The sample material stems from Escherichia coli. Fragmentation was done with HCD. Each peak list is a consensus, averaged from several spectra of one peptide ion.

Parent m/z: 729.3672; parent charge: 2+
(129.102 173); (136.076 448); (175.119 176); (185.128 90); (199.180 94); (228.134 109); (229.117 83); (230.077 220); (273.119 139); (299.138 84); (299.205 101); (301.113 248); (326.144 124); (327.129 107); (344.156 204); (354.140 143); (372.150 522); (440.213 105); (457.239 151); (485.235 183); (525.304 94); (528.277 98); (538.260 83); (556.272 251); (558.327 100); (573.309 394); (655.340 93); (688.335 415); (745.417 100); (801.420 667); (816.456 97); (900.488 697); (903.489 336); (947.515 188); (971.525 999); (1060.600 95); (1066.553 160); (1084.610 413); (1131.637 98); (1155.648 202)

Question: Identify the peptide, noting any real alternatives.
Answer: LDYYSATQVLER
ID confidence: almost certain, 99%

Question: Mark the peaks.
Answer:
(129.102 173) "unassigned"; (136.076 448) "imm(Y)"; (175.119 176) "y1+"; (185.128 90) "unassigned"; (199.180 94) "unassigned"; (228.134 109) "unassigned"; (229.117 83) "b2+"; (230.077 220) "unassigned"; (273.119 139) "unassigned"; (299.138 84) "unassigned"; (299.205 101) "unassigned"; (301.113 248) "unassigned"; (326.144 124) "unassigned"; (327.129 107) "unassigned"; (344.156 204) "unassigned"; (354.140 143) "unassigned"; (372.150 522) "unassigned"; (440.213 105) "unassigned"; (457.239 151) "unassigned"; (485.235 183) "unassigned"; (525.304 94) "unassigned"; (528.277 98) "unassigned"; (538.260 83) "unassigned"; (556.272 251) "unassigned"; (558.327 100) "unassigned"; (573.309 394) "unassigned"; (655.340 93) "unassigned"; (688.335 415) "unassigned"; (745.417 100) "y6+"; (801.420 667) "unassigned"; (816.456 97) "y7+"; (900.488 697) "unassigned"; (903.489 336) "y8+"; (947.515 188) "unassigned"; (971.525 999) "unassigned"; (1060.600 95) "unassigned"; (1066.553 160) "y9+"; (1084.610 413) "unassigned"; (1131.637 98) "unassigned"; (1155.648 202) "unassigned"

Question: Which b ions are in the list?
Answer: b2.